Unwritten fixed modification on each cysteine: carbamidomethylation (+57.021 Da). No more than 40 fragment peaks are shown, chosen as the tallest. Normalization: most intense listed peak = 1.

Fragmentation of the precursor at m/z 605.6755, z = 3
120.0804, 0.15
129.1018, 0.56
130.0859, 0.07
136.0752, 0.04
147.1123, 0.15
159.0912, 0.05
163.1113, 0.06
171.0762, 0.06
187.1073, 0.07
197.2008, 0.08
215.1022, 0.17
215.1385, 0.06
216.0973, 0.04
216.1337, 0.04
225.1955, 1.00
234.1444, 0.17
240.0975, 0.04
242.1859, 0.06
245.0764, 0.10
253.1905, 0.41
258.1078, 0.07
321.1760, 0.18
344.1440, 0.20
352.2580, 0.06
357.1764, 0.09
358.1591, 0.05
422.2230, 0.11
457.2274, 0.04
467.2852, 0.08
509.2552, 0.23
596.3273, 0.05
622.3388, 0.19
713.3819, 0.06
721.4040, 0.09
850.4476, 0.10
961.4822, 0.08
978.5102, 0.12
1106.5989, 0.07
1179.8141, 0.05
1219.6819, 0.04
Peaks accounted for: 147.11 -> y1 | 234.14 -> y2 | 321.18 -> y3 | 422.22 -> y4 | 509.26 -> y5 | 622.34 -> y6 | 721.40 -> y7 | 850.45 -> y8 | 978.51 -> y9 | 1106.60 -> y10 | 1219.68 -> y11 | 253.19 -> b2 | 352.26 -> b3 | 467.29 -> b4 | 596.33 -> b5 | 129.10 -> y1-H2O | 130.09 -> y1-NH3 | 216.13 -> y2-H2O | 961.48 -> y9-NH3 | 225.20 -> a2 | 187.11 -> internal VD-CO | 215.10 -> internal VD | 240.10 -> internal QE-H2O | 242.19 -> internal LK | 245.08 -> internal DE | 258.11 -> internal QE | 344.14 -> internal VDE | 357.18 -> internal QEV | 358.16 -> internal DEL | 457.23 -> internal IVDE
Call: (+26.02)-IIVDELKQEVISTSSK, fairly confident
Mass error: +0.5 ppm; Intensity explained: 88%; Protein match: Small ribosomal subunit protein RACK1 (RACK1, P63244); Location: 265-280; Neutral mass: 1814.005 Da

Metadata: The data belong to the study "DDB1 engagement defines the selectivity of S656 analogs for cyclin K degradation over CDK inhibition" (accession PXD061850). Organism: Homo sapiens. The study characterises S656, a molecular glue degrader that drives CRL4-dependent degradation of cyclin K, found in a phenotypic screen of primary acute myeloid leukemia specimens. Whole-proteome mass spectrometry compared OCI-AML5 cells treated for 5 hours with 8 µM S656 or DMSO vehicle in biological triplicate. The sample: strain: OCI-AML5; material: cells. Digestion: trypsin. Fragmentation was carried out by HCD, with Q Exactive HF as the instrument.